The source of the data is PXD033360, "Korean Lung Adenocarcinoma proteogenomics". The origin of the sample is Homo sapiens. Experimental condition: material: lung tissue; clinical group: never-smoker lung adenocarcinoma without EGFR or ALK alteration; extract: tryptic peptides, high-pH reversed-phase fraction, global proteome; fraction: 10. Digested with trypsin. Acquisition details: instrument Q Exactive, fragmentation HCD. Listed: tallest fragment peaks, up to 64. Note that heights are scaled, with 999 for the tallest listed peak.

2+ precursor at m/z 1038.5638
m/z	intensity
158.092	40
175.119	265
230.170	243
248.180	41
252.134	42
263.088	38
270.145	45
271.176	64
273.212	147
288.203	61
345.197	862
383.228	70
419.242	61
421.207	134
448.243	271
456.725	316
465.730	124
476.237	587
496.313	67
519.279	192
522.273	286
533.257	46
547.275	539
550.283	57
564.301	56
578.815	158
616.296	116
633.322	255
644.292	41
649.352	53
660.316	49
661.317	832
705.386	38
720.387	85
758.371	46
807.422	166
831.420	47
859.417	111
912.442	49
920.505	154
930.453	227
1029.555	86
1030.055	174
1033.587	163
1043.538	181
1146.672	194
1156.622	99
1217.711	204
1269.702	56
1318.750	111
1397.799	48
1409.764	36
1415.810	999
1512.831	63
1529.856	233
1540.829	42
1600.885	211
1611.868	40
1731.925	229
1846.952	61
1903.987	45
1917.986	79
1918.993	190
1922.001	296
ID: (tmt)-DMANPTALLLSAVMMLR
Assignment confidence: near certain, 99%
PTMs: a TMT 6/10/11-plex tag on the N-terminus
Elemental formula: C87[13C]4H159N22[15N]O25S3
Monoisotopic mass: 2075.1144 Da
Intensity explained: 80%
From protein: Isocitrate dehydrogenase [NAD] subunit alpha, mitochondrial (IDH3A, P50213)
Location: 300-316
Organism: Homo sapiens
Neutral mass: 2075.113 Da
Residues whose order the peaks leave open: none
Peaks accounted for:
| m/z | ion |
|---|---|
| 1415.810 | y13 |
| 345.197 | b1 |
| 661.317 | b4 |
| 476.237 | b2 |
| 547.275 | b3 |
| 448.243 | a2 |
| 175.119 | y1 |
| 633.322 | a4 |
| 230.170 | whole tag |
| 1529.856 | y14 |
| 1731.925 | y16 |
| 930.453 | b7 |
| 1600.885 | y15 |
| 1217.711 | y11 |
| 1146.672 | y10 |
| 519.279 | a3 |
| 1043.538 | b8 |
| 1030.055 | parent-17^2+ |
| 807.422 | y7 |
| 1033.587 | y9 |
| 920.505 | y8 |
| 859.417 | b6 |
| 1318.750 | y12 |
| 1156.622 | b9 |
| 1029.555 | parent-18^2+ |
| 720.387 | y6 |
| 383.228 | int. PTAL |
| 496.313 | int. PTALL |
| 271.176 | y2-17 |
| 1512.831 | y14-17 |
| 288.203 | y2 |
| 419.242 | y3 |
| 550.283 | y4 |
| 1269.702 | b10 |
| 649.352 | y5 |
| 912.442 | b7-18 |
| 1397.799 | y13-18 |
| 831.420 | a6 |
| 758.371 | b5 |
| 533.257 | y4-17 |
| 270.145 | int. PTA |
| 252.134 | int. PTA-18 |
| 644.292 | b4-17 |
| 158.092 | y1-17 |
| 263.088 | int. MM |
| 1409.764 | b12-18 |